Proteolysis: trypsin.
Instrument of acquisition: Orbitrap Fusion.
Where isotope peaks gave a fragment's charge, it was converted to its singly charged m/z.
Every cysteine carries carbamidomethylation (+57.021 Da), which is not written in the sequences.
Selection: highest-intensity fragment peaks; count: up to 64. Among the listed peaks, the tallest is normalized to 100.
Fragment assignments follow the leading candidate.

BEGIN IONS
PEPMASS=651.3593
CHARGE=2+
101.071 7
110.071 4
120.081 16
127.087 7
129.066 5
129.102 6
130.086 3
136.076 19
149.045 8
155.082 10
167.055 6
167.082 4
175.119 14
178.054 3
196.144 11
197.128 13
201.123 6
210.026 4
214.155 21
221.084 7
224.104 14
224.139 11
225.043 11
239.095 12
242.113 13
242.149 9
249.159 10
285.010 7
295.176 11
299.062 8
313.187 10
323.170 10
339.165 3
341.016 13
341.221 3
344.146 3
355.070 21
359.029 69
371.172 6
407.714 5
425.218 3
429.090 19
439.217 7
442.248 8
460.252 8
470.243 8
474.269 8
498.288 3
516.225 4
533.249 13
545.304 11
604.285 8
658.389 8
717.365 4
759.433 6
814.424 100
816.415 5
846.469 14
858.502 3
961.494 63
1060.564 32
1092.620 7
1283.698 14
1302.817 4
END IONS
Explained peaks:
  175.119 y1
  474.269 y4
  545.304 y5
  658.389 y6
  759.433 y7
  846.469 y8
  961.494 y9
  1060.564 y10
  242.149 b2
  341.221 b3
  224.139 b2-18
  439.217 b4-17
  101.071 a1
  214.155 a2
Shortlist: {"QLVDSTLAGLER": "firm, 99%"}
Chemical formula: C55H96N16O20 | Error: +4.1 ppm | Bond coverage: 8 of 11 | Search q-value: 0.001 | Order not fixed by the main ion series: Q1-L2, G9-E11